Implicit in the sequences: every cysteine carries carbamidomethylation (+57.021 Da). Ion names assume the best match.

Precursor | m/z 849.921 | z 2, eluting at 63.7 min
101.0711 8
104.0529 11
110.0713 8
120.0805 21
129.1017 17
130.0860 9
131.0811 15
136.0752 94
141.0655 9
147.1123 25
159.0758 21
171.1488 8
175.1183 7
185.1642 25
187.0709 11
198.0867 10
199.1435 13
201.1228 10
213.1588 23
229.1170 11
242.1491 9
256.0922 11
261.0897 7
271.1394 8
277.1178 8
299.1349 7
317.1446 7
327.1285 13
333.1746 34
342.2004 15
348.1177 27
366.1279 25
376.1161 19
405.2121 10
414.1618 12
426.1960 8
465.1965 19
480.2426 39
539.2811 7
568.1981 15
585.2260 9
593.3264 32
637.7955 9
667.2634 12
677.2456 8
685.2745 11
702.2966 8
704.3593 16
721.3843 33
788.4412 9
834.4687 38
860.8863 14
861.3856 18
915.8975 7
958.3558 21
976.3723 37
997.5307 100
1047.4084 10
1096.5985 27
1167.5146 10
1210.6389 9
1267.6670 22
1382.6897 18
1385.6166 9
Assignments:
- y1, 147.1123
- y3, 333.1746
- y4, 480.2426
- y5, 593.3264
- y6, 721.3843
- y7, 834.4687
- y8, 997.5307
- y9, 1096.5985
- y10, 1210.6389
- y11, 1267.6670
- y12, 1382.6897
- b2, 159.0758
- b4, 317.1446
- b8, 702.2966
- y1-H2O, 129.1017
- y1-NH3, 130.0860
- y6-NH3, 704.3593
- b2-H2O, 141.0655
- b3-H2O, 198.0867
- b4-H2O, 299.1349
- b5-H2O, 414.1618
- b7-H2O, 585.2260
- b8-NH3, 685.2745
- a2, 131.0811
- int. GE, 187.0709
- int. IQ, 242.1491
- int. GNV, 271.1394
- int. YIQ, 405.2121
- imm. Q, 101.0711
- imm. F, 120.0805
- imm. Y, 136.0752
Plausible peptides:
1) GTGTDGNVYIQLFGEK, probability 99%
PTMs: none
Calculated mass: 1697.8261 Da
Order taken from the database: G1-T2, G3-T4, G14-E15

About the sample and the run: Origin (species): Actinia fragacea. Experimental condition: material: nematocysts; extract: SDT buffer protein extract, trypsin digest. Digestion enzyme: trypsin. For these measurements the instrument was Q Exactive HF.